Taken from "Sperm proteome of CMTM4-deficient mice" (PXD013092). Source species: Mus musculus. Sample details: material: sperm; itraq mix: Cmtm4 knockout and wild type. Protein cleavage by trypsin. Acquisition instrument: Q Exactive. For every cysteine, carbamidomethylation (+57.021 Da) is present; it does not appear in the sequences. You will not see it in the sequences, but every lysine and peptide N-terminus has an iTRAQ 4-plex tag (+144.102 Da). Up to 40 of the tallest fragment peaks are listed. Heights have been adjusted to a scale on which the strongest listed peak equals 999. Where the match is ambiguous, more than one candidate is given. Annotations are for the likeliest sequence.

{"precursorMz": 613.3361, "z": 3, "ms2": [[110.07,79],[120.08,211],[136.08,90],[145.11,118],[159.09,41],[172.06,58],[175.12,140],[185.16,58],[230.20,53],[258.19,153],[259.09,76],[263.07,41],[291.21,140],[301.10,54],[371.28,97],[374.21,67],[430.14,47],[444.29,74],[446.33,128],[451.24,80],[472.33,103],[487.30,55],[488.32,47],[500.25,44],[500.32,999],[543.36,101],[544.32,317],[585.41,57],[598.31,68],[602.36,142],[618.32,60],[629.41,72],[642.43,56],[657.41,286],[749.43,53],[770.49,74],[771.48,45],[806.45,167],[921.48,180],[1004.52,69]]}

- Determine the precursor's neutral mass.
  With 1.00728 as the proton mass, (m/z − 1.00728) × 3 = 1836.986 Da.

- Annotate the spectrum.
  175.12 = y1 +R, 488.32 = y4 +SLL, 602.36 = y5 +N, 749.43 = y6 +F, 806.45 = y7 +G, 921.48 = y8 +D, 451.24 = y12^3, 374.21 = b2 +TQ, 487.30 = b3 +L, 544.32 = b4 +G, 657.41 = b5 +L, 770.49 = b6 +L, 1004.52 = y9-CH4SO, 629.41 = a5, 120.08 = imm. F, 145.11 = whole tag

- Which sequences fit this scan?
  1) TQLGLLM[+15.9949]DGFNSLLR [99%]